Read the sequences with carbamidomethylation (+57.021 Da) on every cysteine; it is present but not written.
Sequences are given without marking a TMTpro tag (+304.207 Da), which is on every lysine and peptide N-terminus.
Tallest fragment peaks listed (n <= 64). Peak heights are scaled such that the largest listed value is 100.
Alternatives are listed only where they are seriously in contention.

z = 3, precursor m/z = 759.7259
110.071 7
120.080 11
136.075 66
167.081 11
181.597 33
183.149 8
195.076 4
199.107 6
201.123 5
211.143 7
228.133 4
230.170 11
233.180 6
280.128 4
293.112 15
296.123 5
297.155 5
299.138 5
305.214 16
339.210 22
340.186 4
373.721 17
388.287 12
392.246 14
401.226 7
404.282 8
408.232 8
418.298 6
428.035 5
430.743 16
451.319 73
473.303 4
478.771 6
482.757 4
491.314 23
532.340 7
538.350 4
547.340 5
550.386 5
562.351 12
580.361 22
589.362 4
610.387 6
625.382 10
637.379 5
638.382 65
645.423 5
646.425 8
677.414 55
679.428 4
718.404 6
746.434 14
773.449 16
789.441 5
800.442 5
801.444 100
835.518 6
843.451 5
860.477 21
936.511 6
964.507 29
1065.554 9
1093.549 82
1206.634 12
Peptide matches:
#1 SVFYYEILNS(ph)PEK [99%]
Modifications: phosphorylation on S10; Molecular formula: C91[13C]14H160N17[15N]4O32P; Monoisotopic mass: 2276.1627 Da; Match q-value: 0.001; Specificity: one end was not made by the enzyme; Order taken from the database: L8-S10
Explained peaks:
| m/z | ion |
|---|---|
| 120.08 | immonium F |
| 136.08 | immonium Y |
| 228.13 | internal LN |
| 293.11 | internal YE |
| 305.21 | tag ion |
| 339.21 | y3²⁺ |
| 373.72 | y4-H3PO4²⁺ |
| 392.25 | b1 |
| 430.74 | y5-H3PO4²⁺ |
| 451.32 | y1 |
| 473.30 | b2-H2O |
| 491.31 | b2 |
| 562.35 | y2-H2O |
| 580.36 | y2 |
| 610.39 | a3 |
| 638.38 | b3 |
| 677.41 | y3 |
| 746.43 | y4-H3PO4 |
| 773.45 | a4 |
| 801.44 | b4 |
| 860.48 | y5-H3PO4 |
| 936.51 | a5 |
| 964.51 | b5 |
| 1065.55 | a6 |
| 1093.55 | b6 |
| 1206.63 | b7 |

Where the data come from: The specimen is from Mus musculus. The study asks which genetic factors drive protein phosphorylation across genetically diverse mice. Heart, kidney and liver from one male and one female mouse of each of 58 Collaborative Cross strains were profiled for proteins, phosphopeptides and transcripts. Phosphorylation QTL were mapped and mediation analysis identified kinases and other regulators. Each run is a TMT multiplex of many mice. Sample conditions: strain: Collaborative Cross strains (mixed in multiplex); material: heart; treatment: fasted 6 hours; extract: Fe-NTA phosphopeptide enrichment; multiplexed samples: male and female mice of 58 Collaborative Cross strains plus pooled reference. Protease used: trypsin. Fragmented by HCD.